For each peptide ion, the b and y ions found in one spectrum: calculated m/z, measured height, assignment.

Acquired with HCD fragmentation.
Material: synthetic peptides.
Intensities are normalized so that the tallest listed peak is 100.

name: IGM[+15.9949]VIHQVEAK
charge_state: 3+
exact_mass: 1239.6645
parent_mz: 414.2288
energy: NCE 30
peaks:
  - [147.113, 38, "y1"]
  - [171.113, 13, "b2"]
  - [218.150, 81, "y2"]
  - [318.148, 8, "b3"]
  - [347.193, 18, "y3"]
  - [356.193, 31, "y6(2+)"]
  - [398.213, 2, "b7(2+)"]
  - [412.735, 28, "y7(2+)"]
  - [417.217, 10, "b4"]
  - [446.261, 24, "y4"]
  - [462.269, 28, "y8(2+)"]
  - [535.787, 14, "y9(2+)"]
  - [564.298, 100, "y10(2+)"]
  - [574.320, 34, "y5"]
  - [667.360, 2, "b6"]
  - [711.378, 95, "y6"]
  - [795.418, 2, "b7"]
  - [824.462, 54, "y7"]
  - [923.531, 30, "y8"]

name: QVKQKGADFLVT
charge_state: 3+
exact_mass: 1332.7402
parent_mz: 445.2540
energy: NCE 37
peaks:
  - [120.066, 100, "y1"]
  - [219.134, 9, "y2"]
  - [228.134, 7, "b2"]
  - [356.229, 4, "b3"]
  - [370.724, 2, "b7(2+)"]
  - [428.238, 3, "b8(2+)"]
  - [484.288, 6, "b4"]
  - [501.772, 2, "b9(2+)"]
  - [612.383, 1, "b5"]
  - [669.404, 2, "b6"]
  - [740.441, 2, "b7"]
  - [855.468, 3, "b8"]
  - [1002.537, 2, "b9"]
  - [1115.621, 1, "b10"]

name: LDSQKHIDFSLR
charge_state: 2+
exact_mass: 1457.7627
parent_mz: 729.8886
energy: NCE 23
peaks:
  - [175.119, 6, "y1"]
  - [229.118, 6, "b2"]
  - [288.203, 1, "y2"]
  - [316.150, 2, "b3"]
  - [375.235, 5, "y3"]
  - [444.209, 9, "b4"]
  - [508.288, 7, "y8(2+)"]
  - [522.303, 37, "y4"]
  - [572.304, 18, "b5"]
  - [572.317, 18, "y9(2+)"]
  - [615.833, 100, "y10(2+)"]
  - [637.330, 17, "y5"]
  - [673.347, 12, "y11(2+)"]
  - [709.363, 5, "b6"]
  - [750.414, 17, "y6"]
  - [822.447, 9, "b7"]
  - [887.473, 58, "y7"]
  - [937.474, 26, "b8"]
  - [1015.568, 10, "y8"]
  - [1084.542, 2, "b9"]
  - [1284.658, 2, "b11"]